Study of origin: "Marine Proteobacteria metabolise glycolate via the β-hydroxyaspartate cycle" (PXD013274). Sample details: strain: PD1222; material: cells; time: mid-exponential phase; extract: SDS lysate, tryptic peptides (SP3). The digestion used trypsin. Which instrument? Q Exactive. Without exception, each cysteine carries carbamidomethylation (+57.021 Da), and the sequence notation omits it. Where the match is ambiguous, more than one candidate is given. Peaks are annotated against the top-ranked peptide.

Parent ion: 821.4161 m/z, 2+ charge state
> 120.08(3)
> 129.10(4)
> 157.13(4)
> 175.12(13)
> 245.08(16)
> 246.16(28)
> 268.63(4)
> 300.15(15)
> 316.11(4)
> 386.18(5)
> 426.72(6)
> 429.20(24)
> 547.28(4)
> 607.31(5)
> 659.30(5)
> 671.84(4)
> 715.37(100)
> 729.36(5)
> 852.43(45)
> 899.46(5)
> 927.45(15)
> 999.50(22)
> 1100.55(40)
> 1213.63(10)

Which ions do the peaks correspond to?
- 120.08: imm. F
- 157.13: a(2)
- 175.12: y(1)
- 245.08: internal-DE
- 246.16: y(2)
- 300.15: b(3)
- 316.11: internal-ADE
- 386.18: internal-TFH
- 426.72: y(8)^2
- 429.20: b(4)
- 547.28: y(5)
- 607.31: y(11)^2
- 671.84: y(12)^2
- 715.37: y(7)
- 729.36: y(13)^2
- 852.43: y(8)
- 899.46: a(8)
- 927.45: b(8)
- 999.50: y(9)
- 1100.55: y(10)
- 1213.63: y(11)

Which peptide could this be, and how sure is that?
LADEITFHPATAEAR
Est. probability: 99%

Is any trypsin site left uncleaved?
It has none.

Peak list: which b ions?
b3, b4 and b8.

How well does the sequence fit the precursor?
theoretical_mz=821.4152; error=+1.1 ppm.